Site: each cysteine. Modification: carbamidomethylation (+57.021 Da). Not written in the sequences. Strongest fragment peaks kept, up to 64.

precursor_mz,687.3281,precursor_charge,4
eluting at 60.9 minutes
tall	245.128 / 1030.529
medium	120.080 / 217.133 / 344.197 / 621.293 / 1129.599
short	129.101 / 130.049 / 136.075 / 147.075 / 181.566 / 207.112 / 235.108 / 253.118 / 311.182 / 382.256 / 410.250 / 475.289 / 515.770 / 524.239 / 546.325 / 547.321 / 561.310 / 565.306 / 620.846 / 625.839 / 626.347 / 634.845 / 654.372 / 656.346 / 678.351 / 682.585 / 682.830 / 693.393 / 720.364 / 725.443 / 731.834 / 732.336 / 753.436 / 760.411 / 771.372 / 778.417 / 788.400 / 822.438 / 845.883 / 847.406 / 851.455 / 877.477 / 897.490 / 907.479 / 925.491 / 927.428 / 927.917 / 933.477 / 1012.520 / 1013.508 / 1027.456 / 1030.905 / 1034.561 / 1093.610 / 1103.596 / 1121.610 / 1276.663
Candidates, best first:
- GVLRDDDKNNDGYIDYAEFAKSLQ [90%]
Calculated monoisotopic mass: 2745.2882 Da | Precursor mass error: -1.8 ppm | Share of listed intensity explained: 14% | Protein match: Multiple coagulation factor deficiency protein 2 (MCFD2, Q8NI22) | Protein positions: 123-146 | Organism: Homo sapiens
Assignments: 120.080 is immonium F | 845.883 is b15²⁺ | 136.075 is immonium Y | 693.393 is y6 | 129.101 is a2 | 1013.508 is b9 | 546.325 is y5 | 822.438 is y7 | 682.830 is precursor-H2O⁴⁺ | 927.428 is b16²⁺ | 147.075 is y1 | 732.336 is b13²⁺ isotope | 771.372 is b7 | 475.289 is y4 | 130.049 is y1-NH3 | 1027.456 is b18²⁺ | 731.834 is b13²⁺ | 656.346 is b6

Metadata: Sample from Homo sapiens. Conditions of this sample: material: tear fluid; extract: endogenous peptides (10 kDa filtrate). The peptides went into the measurement without being digested by a protease. Spectra were acquired by HCD fragmentation; the instrument was Orbitrap Eclipse.